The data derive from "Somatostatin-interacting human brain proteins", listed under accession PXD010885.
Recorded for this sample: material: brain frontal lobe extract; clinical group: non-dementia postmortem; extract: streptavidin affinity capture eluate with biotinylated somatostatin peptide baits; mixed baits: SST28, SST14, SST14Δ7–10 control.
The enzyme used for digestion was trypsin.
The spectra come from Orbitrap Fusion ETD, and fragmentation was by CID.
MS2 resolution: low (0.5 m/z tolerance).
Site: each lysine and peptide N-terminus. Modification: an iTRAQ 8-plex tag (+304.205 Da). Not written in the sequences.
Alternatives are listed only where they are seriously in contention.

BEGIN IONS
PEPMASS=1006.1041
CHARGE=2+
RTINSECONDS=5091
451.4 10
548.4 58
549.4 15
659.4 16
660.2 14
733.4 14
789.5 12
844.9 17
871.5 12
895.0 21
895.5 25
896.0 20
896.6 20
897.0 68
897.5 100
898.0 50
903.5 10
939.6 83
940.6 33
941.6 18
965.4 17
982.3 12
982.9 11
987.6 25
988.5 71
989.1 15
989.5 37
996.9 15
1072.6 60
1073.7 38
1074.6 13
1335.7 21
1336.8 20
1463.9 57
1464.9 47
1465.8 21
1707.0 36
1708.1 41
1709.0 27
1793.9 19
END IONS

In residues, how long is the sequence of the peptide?
Peptide length = 9 residues.

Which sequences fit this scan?
  AMKPWIQPK [good, 90%]

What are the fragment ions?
{"b3+": 939.6, "y6+": 1072.6, "y2+": 548.4, "b7+": 1463.9, "b7+ M+1": 1464.9, "y6+ M+1": 1073.7, "b3+ M+1": 940.6, "b6+": 1335.7, "b6+ M+1": 1336.8, "y3-NH3+": 659.4, "y2+ M+1": 549.4, "p-H2O++": 996.9, "y4+": 789.5, "y1+": 451.4}

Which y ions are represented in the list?
y1, y2, y4 and y6.

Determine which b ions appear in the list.
b3, b6 and b7.

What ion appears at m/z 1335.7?
The m/z 1335.7 peak is b6+, meaning the first 6 residues (AMKPWI), charge 1+.

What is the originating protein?
Alpha-S2-casein (CSN1S2, P02663, Bos taurus), residues 204 to 212.